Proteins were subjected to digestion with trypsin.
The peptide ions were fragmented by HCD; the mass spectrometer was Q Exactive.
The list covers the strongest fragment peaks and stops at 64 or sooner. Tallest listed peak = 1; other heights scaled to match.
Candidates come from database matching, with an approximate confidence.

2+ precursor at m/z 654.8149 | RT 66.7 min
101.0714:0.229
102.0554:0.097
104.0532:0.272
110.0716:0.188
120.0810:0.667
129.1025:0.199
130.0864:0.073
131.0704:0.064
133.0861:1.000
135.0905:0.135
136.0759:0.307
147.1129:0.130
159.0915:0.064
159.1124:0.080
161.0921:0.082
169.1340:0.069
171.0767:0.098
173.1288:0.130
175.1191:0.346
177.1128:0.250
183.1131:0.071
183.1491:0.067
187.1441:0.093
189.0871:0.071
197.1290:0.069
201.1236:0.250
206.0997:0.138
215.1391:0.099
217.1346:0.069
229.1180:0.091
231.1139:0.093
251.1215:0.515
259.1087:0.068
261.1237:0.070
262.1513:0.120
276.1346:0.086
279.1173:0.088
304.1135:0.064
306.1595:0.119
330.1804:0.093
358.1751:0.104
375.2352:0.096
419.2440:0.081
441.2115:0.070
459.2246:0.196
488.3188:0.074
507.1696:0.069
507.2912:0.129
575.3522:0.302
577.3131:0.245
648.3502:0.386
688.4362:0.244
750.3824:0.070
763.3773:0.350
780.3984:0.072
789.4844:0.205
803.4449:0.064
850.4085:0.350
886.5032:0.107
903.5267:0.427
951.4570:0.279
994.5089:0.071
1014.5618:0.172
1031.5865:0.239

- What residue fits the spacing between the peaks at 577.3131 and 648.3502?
  Difference 71.0371, in line with alanine (A) (residue mass 71.0371).

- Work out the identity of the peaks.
  175.1191 = y1 +R, 306.1595 = y2 +M, 419.2440 = y3 +I, 577.3131 = y5 +GT, 648.3502 = y6 +A, 763.3773 = y7 +D, 850.4085 = y8 +S, 951.4570 = y9 +T, 259.1087 = b2 +[-17.0265]-QF, 358.1751 = b3 +V, 459.2246 = b4 +T, 441.2115 = b4-H2O, 231.1139 = a2, 330.1804 = a3, 304.1135 = internal TSD, 101.0714 = Q immonium, 104.0532 = M immonium, 120.0810 = F immonium

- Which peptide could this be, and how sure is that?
  [-17.0265]-QFVTSDAGTIMR (prob. 99%)

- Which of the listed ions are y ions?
  y1, y2, y3, y5, y6, y7, y8 and y9.